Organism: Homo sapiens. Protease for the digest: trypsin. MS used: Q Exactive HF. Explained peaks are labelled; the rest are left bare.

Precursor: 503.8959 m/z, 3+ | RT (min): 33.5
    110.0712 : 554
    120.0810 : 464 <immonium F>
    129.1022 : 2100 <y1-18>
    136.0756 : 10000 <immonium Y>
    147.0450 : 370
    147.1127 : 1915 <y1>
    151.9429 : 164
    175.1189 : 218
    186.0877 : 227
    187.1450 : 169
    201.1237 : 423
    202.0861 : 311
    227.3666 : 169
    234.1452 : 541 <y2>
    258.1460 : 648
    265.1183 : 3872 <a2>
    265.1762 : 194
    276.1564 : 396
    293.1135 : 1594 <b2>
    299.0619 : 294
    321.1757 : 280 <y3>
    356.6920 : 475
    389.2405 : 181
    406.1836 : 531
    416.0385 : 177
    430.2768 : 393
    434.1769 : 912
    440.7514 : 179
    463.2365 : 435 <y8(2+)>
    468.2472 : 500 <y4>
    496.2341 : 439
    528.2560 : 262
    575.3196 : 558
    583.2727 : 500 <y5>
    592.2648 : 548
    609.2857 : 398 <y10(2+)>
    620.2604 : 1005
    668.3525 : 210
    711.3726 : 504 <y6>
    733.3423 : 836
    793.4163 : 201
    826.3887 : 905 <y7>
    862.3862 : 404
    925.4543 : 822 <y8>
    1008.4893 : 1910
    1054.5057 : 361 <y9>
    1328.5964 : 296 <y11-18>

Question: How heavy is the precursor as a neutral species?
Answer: The value is 1508.666 Da, the product of (m/z − 1.00728) and 3.

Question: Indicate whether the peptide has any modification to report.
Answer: No, none.

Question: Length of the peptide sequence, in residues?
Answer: The peptide has 12 residues.

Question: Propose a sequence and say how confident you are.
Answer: YEYEVDKDFSSK (0.99)

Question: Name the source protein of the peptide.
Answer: Endoplasmic reticulum-Golgi intermediate compartment protein 2 (ERGIC2, Q96RQ1), residues 62 to 73.

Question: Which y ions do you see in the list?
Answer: y1, y2, y3, y4, y5, y6, y7, y8, y9 and y10.

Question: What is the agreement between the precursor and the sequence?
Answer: We calculate m/z 503.8963, so the error is -0.8 ppm.

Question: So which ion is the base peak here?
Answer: The signal at m/z 136.0756 is annotated immonium Y: the immonium ion of tyrosine.